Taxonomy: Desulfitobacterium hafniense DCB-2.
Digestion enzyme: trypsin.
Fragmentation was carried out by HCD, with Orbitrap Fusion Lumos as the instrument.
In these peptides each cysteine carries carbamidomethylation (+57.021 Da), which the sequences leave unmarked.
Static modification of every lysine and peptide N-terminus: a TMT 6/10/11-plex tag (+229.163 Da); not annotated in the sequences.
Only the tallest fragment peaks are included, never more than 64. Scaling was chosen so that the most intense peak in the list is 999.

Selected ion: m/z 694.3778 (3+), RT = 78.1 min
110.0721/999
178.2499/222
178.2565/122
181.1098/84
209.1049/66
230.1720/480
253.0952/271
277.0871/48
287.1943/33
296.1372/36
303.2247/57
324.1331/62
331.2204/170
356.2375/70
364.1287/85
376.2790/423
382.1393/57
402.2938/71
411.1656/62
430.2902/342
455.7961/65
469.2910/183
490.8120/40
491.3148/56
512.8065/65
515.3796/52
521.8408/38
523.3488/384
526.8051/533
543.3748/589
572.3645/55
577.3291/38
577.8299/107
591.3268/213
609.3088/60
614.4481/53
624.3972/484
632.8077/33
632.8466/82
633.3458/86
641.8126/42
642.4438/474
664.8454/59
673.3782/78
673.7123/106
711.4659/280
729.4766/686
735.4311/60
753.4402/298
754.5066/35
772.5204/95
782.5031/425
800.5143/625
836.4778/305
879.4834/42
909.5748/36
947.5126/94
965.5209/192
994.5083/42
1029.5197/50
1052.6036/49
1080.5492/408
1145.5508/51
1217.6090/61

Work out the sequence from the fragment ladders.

The precursor is at m/z 694.3778, its charge is 3+, and its neutral mass is 2080.112 Da.

y ladder as read from the C-terminus, with water plus a proton (19.018) as the base:
y1 376.2790: +357.2612 = K(+229.16)
y2 523.3488: +147.0698 = F
y3 624.3972: +101.0484 = T
y4 753.4402: +129.0430 = E
y6 1029.5197: +276.0795 = a gap consistent with E + M(+15.99)
How far from the last y ion to MH+? 1051.60 = a gap of unknown composition

From the N-terminus, the b series, with one proton (1.007) as its origin:
b1 331.2204: +330.2131 = T with the terminal +229.16
b2 430.2902: +99.0698 = V
b3 543.3748: +113.0846 = L/I
b4 642.4438: +99.0690 = V
b5 729.4766: +87.0328 = S
b6 800.5143: +71.0377 = A
b8 1052.6036: +252.0893 = a gap consistent with D + H

Result: TVLVSA[252.0893][276.0795]ETFK, incomplete where a mass is shown. L = Leu or Ile.

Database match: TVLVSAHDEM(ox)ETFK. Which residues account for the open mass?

The gap of 252.0893 is HD, calculated 252.086.
The gap of 276.0795 is EM(ox), calculated 276.078.
The peptide's calculated mass is 2080.092 Da.

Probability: 99%
Fragment matches:
ion	m/z
H immonium	110.07
internal AH-CO	181.11
internal AH	209.10
tag ion	230.17
internal HD	253.10
internal EM(ox)	277.09
internal SAH	296.14
a1	303.22
internal AHD	324.13
b1	331.22
internal HDE-H2O	364.13
y1	376.28
internal HDE	382.14
a2	402.29
internal SAHD	411.17
b2	430.29
b7++	469.29
a3	515.38
y2	523.35
b8++	526.81
b3	543.37
b9++	591.33
a4	614.45
y3	624.40
b4	642.44
b10++	664.85
b5-H2O	711.47
b5	729.48
y4-H2O	735.43
y4	753.44
a6	772.52
b6-H2O	782.50
b6	800.51
y5-CH4SO	836.48
y6-CH4SO	965.52
y6	1029.52
b8	1052.60
y7-CH4SO	1080.55
y8-CH4SO	1217.61